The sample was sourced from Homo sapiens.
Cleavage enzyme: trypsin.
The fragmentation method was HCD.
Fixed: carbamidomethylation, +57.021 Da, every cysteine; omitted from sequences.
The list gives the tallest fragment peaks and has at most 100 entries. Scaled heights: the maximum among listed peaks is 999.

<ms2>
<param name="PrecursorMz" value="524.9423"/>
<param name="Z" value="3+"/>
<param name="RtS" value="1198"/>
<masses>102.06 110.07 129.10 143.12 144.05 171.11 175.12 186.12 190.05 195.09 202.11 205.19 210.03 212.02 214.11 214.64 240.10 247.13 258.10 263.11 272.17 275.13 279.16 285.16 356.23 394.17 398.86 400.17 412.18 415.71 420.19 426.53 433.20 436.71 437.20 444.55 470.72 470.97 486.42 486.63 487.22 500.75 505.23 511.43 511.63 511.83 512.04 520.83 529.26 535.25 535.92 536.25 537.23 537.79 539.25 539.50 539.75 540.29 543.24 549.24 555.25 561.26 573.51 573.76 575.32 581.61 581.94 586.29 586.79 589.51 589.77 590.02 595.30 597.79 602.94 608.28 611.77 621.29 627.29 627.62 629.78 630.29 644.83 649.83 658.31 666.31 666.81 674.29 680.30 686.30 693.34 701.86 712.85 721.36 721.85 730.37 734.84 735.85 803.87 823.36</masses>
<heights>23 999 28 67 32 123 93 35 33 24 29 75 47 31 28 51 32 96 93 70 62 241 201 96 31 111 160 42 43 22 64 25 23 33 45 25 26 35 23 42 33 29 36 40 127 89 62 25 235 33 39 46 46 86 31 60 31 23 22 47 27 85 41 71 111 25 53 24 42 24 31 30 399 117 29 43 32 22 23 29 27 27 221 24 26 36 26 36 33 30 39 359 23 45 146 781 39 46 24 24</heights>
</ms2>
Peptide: LGNVN[Deamidated]RGASQGTIER - strong
Molecular formula: C63H109N23O24; Precursor error: +2.2 ppm; Share of listed intensity explained: 34%; Protein match: E3 ubiquitin-protein ligase Arkadia (RNF111, Q6ZNA4); Taxon: Homo sapiens; Observed mass: 1571.805 Da
Fragment annotation:
y14 2+	730.37
y11 2+	595.30
y13 2+	701.86
y12 2+	644.83
y14-NH3 2+	721.85
b2	171.11
y5	575.32
b3	285.16
y1	175.12
y10 2+	537.79
a2	143.12
y14-H2O 2+	721.36
y11-NH3 2+	586.79
y13-NH3 2+	693.34
y11-H2O 2+	586.29
imm E	102.06